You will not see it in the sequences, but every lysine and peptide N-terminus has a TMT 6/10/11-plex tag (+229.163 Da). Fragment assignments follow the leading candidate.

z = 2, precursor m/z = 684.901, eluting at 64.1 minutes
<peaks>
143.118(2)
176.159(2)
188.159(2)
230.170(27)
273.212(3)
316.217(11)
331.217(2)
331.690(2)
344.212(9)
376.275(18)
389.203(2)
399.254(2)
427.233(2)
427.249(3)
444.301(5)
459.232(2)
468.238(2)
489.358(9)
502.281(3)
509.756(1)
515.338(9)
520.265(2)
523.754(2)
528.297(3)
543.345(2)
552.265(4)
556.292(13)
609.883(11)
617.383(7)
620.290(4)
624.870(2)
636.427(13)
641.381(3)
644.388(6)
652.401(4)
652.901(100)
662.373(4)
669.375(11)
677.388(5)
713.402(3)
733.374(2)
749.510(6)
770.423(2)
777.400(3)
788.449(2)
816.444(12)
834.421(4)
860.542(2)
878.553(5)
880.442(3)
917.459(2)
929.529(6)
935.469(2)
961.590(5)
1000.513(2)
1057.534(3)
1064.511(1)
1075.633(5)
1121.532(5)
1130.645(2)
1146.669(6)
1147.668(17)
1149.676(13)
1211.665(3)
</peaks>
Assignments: 376.275 (y1) | 489.358 (y2) | 636.427 (y3) | 749.510 (y4) | 878.553 (y5) | 344.212 (b1) | 620.290 (b3) | 733.374 (b4) | 880.442 (b5) | 860.542 (y5-H2O) | 961.590 (y6-CH4SO) | 427.249 (b2-CH4SO) | 556.292 (b3-CH4SO) | 669.375 (b4-CH4SO) | 816.444 (b5-CH4SO) | 929.529 (b6-CH4SO) | 316.217 (a1) | 652.901 (parent-CH4SO²⁺) | 230.170 (intact tag)
Putative peptide: NM[+15.9949]EIFIK, probability 99%
PTMs: oxidation on M2 | Elemental formula: C57[13C]8H107N11[15N]2O16S | Theoretical neutral mass: 1367.7889 Da | Explained intensity: 61% | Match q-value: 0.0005 | Taxon: Drosophila melanogaster | Neutral mass: 1367.787 Da | Stretches of unproven order: none

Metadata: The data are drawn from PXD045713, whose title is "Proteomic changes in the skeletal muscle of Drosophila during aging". This sample is of Drosophila melanogaster origin. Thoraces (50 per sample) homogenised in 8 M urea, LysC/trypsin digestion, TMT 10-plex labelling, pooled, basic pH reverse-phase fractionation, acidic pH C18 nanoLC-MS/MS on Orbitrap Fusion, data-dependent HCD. Experimental condition: run type: fraction series; strain: w1118; material: thorax (skeletal muscle), male; mixed conditions: age 1 week and 8 weeks; fraction: 4. Cleaved with trypsin. MS2 spectra: HCD, acquired on Orbitrap Fusion.